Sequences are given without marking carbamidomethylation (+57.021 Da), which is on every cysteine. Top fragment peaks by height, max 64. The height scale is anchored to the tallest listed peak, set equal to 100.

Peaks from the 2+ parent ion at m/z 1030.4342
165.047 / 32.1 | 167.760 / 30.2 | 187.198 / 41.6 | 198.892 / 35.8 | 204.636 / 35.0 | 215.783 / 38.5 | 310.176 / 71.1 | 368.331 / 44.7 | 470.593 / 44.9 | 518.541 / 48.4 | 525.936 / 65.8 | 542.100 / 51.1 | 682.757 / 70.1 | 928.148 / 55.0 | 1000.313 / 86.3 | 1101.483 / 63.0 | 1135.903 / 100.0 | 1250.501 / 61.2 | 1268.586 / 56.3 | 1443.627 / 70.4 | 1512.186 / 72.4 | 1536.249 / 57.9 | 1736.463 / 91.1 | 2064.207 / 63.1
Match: EEAESAGDGLMDVMWEYK
Estimated confidence: 0.60
Peak annotations: 310.176 (y2), 1101.483 (y8), 1443.627 (y12)

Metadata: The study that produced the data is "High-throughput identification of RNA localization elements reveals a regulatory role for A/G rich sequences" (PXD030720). Organism of origin: Mus musculus. Experimental condition: material: RNA pull-down eluate from differentiated neuronal cell lysate; extract: desthiobiotinylated RNA affinity purification. Proteolytic enzyme: trypsin. For these measurements the instrument was Q Exactive HF. These are deconvoluted peaks, so an ion of higher charge, the precursor included, can appear at its 1+ m/z.